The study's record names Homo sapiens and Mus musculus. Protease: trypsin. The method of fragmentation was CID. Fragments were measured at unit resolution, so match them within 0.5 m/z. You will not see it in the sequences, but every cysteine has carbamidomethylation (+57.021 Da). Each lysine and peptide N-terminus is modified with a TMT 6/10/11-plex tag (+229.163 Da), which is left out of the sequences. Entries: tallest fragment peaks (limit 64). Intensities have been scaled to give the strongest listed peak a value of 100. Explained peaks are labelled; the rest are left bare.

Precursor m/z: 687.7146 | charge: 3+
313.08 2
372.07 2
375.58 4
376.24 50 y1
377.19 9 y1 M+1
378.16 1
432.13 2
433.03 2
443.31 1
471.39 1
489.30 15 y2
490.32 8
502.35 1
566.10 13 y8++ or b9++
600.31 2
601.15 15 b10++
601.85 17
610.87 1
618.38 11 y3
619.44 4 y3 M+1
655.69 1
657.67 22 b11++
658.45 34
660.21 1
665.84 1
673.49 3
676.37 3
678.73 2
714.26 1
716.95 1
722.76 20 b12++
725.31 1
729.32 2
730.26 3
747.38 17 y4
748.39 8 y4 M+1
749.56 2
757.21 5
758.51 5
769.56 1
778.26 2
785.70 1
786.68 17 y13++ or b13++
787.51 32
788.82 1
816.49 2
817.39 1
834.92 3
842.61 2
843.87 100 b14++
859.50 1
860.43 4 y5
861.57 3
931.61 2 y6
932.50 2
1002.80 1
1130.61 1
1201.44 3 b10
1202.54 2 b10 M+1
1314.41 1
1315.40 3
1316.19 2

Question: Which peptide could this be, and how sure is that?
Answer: MEPAVSSQAAIEELK (99%)

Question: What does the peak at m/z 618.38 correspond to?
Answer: The signal at m/z 618.38 is annotated y3: the last 3 residues (ELK), charge 1+.

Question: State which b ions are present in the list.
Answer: b10, b11, b12 and b14.

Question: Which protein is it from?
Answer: SH3 domain-containing kinase-binding protein 1 (Sh3kbp1, Q8R550, Mus musculus), residues 643 to 657.